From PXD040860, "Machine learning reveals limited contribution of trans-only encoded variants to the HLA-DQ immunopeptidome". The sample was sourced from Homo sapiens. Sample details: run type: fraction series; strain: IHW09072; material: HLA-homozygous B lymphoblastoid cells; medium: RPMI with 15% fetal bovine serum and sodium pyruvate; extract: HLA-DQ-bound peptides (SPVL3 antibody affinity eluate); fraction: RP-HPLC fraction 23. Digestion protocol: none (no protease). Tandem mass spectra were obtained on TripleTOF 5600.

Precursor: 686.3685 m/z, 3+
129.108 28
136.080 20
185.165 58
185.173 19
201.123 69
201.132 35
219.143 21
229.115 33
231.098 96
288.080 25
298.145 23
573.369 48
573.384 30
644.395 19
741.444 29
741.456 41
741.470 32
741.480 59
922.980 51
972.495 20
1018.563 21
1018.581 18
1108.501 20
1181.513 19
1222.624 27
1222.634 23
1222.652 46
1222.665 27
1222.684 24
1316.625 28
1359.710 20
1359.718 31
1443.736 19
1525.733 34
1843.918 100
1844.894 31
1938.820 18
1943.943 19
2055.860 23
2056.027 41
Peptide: IVDGDVVHGFYNPAVSRIV (prob. 0.90)
PTMs: none
Error: +4.6 ppm
Explained intensity: 30%
Backbone bonds with an ion: 7 of 18
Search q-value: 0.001
From protein: Calcium-transporting ATPase type 2C member 1 (ATP2C1, P98194)
Protein's organism: Homo sapiens
Residues the ladder does not order: D3-V7, G9-F10, Y11-N12, P13-A14, V15-V19
Fragment matches: 185.165 = a2; 288.080 = internal DGD; 573.369 = y5; 741.456 = y7; 922.980 = y17++; 972.495 = y18++; 1018.563 = y9; 1222.652 = y11; 1316.625 = b12; 1359.718 = y12; 1844.894 = y17